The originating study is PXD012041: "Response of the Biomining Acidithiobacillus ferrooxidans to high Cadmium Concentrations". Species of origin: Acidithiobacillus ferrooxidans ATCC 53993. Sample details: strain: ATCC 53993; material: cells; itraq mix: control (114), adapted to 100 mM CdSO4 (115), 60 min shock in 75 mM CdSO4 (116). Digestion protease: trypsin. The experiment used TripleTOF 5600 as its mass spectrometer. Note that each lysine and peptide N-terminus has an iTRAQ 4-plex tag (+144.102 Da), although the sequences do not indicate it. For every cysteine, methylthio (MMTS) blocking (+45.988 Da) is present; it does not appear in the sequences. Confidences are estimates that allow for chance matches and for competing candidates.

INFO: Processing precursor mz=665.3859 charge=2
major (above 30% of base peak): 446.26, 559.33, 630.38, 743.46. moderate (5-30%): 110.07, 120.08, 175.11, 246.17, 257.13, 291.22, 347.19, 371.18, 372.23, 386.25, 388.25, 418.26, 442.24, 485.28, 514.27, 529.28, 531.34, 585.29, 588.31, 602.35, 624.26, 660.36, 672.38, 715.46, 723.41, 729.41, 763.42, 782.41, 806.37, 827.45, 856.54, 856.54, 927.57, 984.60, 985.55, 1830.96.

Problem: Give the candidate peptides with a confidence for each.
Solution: {"MAVLAILAGAAGGA": "99%"}

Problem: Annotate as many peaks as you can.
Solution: 347.19 = b2, 418.26 = a3, 446.26 = b3, 531.34 = a4, 559.33 = b4, 630.38 = b5, 743.46 = b6, 856.54 = b7, 927.57 = b8, 984.60 = b9